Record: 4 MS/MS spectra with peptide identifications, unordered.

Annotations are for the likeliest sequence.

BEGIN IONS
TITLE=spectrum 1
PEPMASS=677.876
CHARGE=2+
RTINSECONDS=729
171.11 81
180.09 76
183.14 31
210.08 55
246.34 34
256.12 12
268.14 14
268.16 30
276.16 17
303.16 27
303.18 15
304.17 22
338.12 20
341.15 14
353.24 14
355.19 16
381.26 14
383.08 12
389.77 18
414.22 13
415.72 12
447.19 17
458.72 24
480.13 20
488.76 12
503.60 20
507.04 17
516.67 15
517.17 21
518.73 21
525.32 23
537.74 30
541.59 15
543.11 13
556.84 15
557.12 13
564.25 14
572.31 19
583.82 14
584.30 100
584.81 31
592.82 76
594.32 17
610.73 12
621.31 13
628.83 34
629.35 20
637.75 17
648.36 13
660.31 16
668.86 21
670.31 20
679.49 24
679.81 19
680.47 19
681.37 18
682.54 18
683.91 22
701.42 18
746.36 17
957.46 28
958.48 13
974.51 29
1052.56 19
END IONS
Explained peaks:
171.11 b2
268.16 b3
303.18 y3
414.22 y4-H2O
415.72 y7 2+
583.82 y11-H2O 2+
584.30 y11-NH3 2+
592.82 y11 2+
668.86 p-H2O 2+
701.42 y6
957.46 y9-NH3
974.51 y9
1052.56 b10
Likeliest peptide: VAPLGSELREGAR, probable, 95%
Formula: C57H99N19O19
Intensity explained: 30%
Bond coverage: 6 of 12
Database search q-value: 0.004
Order taken from the database: V1-A2, G5-S6, L8-E10, G11-R13

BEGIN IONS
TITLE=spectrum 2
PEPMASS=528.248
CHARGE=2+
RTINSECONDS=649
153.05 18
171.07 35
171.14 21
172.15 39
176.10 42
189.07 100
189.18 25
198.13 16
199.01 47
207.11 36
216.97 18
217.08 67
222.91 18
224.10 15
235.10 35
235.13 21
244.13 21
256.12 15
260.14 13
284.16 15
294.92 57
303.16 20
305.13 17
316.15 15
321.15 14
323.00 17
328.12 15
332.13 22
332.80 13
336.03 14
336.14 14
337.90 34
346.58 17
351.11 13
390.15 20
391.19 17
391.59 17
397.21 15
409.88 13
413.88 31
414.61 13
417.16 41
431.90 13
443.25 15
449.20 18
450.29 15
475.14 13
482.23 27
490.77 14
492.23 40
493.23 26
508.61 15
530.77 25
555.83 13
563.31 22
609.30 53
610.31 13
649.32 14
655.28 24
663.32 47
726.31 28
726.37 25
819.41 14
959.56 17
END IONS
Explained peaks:
391.19 y3
492.23 y4
655.28 y5
Likeliest peptide: SEIAYTDEK, probable, 90%
Formula: C45H70N10O19
Intensity explained: 5%
Bond coverage: 3 of 8
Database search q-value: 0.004
Order taken from the database: S1-A4, D7-K9

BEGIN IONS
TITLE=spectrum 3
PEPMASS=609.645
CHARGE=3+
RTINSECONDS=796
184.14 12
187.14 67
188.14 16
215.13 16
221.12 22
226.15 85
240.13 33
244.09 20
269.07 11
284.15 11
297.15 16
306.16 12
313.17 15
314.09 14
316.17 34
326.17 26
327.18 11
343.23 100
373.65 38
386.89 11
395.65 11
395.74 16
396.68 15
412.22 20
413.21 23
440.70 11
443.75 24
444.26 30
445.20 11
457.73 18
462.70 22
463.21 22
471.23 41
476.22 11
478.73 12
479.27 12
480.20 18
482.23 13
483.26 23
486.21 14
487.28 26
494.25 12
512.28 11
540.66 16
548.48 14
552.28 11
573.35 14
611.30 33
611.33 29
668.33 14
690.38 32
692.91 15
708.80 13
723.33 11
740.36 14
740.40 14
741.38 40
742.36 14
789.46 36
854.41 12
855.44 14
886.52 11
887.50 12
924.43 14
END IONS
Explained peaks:
297.15 b6-H2O 2+
306.16 b6 2+
316.17 internal-AFP
343.23 y3
412.22 b4
413.21 internal-SPVE
443.75 y8 2+
483.26 b5
487.28 y9 2+
690.38 y6
723.33 b7-NH3
740.36 b7
789.46 y7
854.41 b8
886.52 y8
924.43 b9-NH3
Likeliest peptide: KPEGAQENSPVEAFPVK, secure, 99%
Formula: C81H127N21O27
Intensity explained: 30%
Bond coverage: 9 of 16
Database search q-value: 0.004
Order taken from the database: K1-G4, E12-F14, P15-K17

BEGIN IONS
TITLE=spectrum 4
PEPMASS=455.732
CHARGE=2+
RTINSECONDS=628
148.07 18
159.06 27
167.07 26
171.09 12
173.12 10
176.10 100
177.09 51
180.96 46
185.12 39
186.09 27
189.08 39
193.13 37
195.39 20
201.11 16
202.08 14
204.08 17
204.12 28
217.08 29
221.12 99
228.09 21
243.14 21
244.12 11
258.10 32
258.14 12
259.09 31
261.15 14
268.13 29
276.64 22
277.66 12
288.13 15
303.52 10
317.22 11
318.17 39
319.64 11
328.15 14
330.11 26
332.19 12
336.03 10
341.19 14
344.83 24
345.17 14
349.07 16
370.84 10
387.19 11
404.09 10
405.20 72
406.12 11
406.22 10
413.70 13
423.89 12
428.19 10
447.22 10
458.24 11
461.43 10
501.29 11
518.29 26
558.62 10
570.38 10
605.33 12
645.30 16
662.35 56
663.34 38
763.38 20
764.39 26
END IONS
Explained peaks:
261.15 y2
288.13 b3-H2O
387.19 y4-H2O
405.20 y4
447.22 p-NH3 2+
518.29 y5
605.33 y6
662.35 y7
Likeliest peptide: FTGSISGNK, probable, 85%
Formula: C39H63N11O14
Intensity explained: 14%
Bond coverage: 5 of 8
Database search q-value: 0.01
Order taken from the database: F1-T2, S6-G7, N8-K9

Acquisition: The digestion used trypsin.